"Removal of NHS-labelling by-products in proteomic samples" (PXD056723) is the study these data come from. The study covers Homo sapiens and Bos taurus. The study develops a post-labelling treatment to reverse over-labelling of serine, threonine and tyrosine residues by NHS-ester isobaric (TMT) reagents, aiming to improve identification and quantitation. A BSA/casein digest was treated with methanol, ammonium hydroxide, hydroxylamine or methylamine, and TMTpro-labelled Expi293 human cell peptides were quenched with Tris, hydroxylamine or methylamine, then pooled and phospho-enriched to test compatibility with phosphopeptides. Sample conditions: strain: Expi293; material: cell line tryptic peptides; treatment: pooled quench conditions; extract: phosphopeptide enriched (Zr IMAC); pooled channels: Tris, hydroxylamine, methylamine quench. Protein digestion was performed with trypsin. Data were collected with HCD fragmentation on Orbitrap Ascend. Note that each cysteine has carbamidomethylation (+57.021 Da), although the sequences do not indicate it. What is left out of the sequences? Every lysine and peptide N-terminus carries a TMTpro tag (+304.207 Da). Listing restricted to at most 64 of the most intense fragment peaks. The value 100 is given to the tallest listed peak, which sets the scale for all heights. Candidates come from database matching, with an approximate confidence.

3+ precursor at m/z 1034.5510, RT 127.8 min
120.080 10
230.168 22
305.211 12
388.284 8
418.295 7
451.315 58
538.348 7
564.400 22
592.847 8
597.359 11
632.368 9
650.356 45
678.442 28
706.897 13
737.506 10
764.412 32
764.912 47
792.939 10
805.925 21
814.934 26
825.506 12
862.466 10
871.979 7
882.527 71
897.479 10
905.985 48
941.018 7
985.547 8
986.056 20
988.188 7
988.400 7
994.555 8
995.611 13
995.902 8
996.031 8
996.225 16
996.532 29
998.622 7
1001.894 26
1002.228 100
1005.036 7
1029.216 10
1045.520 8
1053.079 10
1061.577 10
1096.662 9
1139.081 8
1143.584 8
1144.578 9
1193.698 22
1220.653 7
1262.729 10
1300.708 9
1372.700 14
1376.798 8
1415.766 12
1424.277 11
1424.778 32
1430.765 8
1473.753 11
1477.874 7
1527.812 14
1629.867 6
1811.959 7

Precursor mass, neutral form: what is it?
3100.631 Da, the result of (m/z minus 1.00728) times 3.

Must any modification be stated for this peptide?
Yes: phosphorylation on S11.

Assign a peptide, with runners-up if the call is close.
- KFNGEDIDTIS(+79.97)PTLGFNIK (prob. 95%)
- KFNGEDIDT(+79.97)ISPTLGFNIK (prob. 5%)
The site of the modification is ambiguous.

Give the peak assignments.
451.315	y1
564.400	y2
678.442	y3
825.506	y4
882.527	y5
995.611	y6
1096.662	y7
1193.698	y8
597.359	y8^2+
737.506	b1
998.622	b3
592.847	b5^2+
650.356	b6^2+
706.897	b7^2+
1527.812	b8
764.412	b8^2+
814.934	b9^2+
1139.081	b15^2+
1262.729	y9-98
805.925	b9-18^2+
862.466	b10-18^2+
905.985	b11-98^2+
1005.036	b13-98^2+
1045.520	b13-17^2+
1061.577	b14-98^2+
1220.653	b17-98^2+
1001.894	p-98^3+
120.080	immonium F
305.211	whole tag
764.912	b8^2+ isotope

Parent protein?
ADP-ribosylation factor-like protein 2 (ARL2, P36404, Homo sapiens), residues 35 to 53 (not unique: other genes encoding it, 1).

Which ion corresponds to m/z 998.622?
The ion observed at m/z 998.622 is b3. It represents the first 3 residues (KFN), charge 1+.

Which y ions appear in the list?
y1, y2, y3, y4, y5, y6, y7 and y8.